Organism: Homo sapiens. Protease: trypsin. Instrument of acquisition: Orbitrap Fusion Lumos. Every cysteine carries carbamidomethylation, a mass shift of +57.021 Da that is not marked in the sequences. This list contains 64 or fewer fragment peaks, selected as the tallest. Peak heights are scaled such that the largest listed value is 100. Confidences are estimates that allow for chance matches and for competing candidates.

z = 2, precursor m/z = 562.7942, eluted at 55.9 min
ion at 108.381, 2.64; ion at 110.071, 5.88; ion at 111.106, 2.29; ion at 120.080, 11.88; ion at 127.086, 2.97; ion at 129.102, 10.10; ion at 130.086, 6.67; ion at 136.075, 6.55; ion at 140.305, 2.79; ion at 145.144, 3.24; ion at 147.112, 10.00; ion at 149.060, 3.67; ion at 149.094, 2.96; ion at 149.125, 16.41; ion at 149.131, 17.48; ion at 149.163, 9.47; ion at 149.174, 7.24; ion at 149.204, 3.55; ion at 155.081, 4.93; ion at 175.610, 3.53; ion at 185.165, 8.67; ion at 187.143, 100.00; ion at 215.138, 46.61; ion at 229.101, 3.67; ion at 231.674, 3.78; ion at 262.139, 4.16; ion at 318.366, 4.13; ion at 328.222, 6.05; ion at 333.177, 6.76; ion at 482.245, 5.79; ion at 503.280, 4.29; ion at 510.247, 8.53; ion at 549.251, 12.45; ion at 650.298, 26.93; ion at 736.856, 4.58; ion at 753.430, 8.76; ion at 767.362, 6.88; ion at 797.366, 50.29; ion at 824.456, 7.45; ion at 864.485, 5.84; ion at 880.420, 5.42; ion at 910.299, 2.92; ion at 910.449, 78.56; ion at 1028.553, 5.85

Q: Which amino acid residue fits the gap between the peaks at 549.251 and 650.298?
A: A difference of 101.047 is observed; it matches threonine (T), residue mass 101.048.

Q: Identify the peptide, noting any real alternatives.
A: TLLFTSEGEK (99%)

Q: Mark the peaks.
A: immonium F = 120.080, y1-H2O = 129.102, y1-NH3 = 130.086, y1 = 147.112, a2 = 187.143, b2 = 215.138, b3 = 328.222, y3 = 333.177, y5 = 549.251, y6 = 650.298, y7 = 797.366, y8 = 910.449

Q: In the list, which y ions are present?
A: y1, y3, y5, y6, y7 and y8.

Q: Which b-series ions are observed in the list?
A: b2 and b3.